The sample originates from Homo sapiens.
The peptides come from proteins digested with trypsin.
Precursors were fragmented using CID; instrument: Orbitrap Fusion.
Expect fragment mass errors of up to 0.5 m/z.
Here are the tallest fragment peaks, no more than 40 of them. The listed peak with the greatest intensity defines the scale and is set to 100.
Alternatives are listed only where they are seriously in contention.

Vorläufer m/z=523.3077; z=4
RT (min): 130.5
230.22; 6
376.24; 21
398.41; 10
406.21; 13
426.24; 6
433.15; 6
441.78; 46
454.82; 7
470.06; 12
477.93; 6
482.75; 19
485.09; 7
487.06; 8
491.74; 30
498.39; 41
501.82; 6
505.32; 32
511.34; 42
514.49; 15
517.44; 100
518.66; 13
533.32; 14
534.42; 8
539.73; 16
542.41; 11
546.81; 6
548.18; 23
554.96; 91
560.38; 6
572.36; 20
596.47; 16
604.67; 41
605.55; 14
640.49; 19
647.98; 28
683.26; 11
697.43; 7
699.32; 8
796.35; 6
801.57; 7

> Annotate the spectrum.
{"y1": 376.24, "y3": 560.38, "y5²⁺": 406.21, "y7²⁺": 498.39, "y8²⁺": 554.96, "y9²⁺": 604.67, "y10²⁺": 647.98, "y11³⁺": 470.06, "b7": 683.26, "b8": 796.35, "b10²⁺": 491.74, "b11²⁺": 548.18, "b13²⁺": 640.49, "b15³⁺": 511.34, "b16²⁺": 801.57, "y3-H2O": 542.41, "b10-H2O²⁺": 482.75, "y6²⁺ or b9²⁺": 441.78}

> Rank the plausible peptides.
GHQGFGVLSVILANHAIK[+229.1629] [0.99]

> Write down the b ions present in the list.
b7, b8, b10, b11, b13, b15 and b16.

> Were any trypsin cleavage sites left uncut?
It has none.